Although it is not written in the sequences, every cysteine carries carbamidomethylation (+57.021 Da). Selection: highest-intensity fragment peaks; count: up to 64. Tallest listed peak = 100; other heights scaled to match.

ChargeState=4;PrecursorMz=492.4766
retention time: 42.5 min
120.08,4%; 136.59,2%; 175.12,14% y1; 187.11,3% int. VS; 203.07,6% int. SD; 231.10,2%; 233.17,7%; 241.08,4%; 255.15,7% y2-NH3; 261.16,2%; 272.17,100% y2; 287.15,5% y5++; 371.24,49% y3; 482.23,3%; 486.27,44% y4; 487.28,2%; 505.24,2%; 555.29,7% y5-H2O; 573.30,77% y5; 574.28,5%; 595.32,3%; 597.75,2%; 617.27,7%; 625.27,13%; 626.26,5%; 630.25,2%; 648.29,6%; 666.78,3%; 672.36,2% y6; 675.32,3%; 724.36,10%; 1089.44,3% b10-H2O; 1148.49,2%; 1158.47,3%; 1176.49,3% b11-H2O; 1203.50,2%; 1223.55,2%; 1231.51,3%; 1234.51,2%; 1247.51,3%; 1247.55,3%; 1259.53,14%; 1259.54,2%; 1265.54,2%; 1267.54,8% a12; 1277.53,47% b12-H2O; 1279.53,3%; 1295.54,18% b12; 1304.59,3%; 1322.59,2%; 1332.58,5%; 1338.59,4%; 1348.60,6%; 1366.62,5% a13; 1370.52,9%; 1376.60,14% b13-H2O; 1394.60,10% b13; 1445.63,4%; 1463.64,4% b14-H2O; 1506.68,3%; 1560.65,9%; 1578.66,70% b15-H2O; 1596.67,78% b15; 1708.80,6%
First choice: EESPSLIGQQSTVSDVPR with a calcium ion in place of two protons (+37.947 Da); the site is not settled
Estimated confidence: 40%
Measured neutral mass: 1965.877 Da

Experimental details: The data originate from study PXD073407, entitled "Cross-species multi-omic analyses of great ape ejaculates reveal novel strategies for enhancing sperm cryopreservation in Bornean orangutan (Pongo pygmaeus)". The study covers Pan troglodytes and Pongo pygmaeus. Sample details: material: seminal plasma. The proteins had been digested by trypsin. What were the spectra measured on? Orbitrap Fusion.